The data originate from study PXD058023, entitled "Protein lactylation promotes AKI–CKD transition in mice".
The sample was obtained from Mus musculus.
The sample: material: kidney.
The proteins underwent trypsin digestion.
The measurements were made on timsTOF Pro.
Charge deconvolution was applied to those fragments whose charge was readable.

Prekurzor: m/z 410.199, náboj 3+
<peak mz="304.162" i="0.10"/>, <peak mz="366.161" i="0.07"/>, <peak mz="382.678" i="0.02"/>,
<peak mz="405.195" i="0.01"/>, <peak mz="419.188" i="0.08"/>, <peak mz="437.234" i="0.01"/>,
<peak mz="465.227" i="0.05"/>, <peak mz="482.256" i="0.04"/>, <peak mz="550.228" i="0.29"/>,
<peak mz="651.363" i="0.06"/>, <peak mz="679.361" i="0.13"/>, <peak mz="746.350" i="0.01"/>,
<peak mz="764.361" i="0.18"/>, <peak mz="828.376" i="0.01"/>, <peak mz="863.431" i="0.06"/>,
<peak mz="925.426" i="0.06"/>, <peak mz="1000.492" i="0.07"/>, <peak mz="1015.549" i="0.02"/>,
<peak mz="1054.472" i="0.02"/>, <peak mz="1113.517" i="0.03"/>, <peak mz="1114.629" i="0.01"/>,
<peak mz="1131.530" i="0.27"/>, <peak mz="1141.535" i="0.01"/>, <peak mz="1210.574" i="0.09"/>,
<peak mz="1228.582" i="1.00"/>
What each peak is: y2 +ER (304.162), y3 +D (419.188), y4 +M (550.228), y5 +K(+86.04) (764.361), y6 +V (863.431), y7 +H (1000.492), y8 +M (1131.530), b3 +PMH (366.161), b4 +V (465.227), b5 +K(+86.04) (679.361), b7 +MD (925.426), b8 +E (1054.472), y5-H2O (746.350), y8-H2O (1113.517), a4 (437.234), a5 (651.363), precursor (1228.582)
Putative peptide: PMHVK(+86.04)MDER
P(correct): 90%
Intensity explained: 92%
Bond coverage: 8 of 8
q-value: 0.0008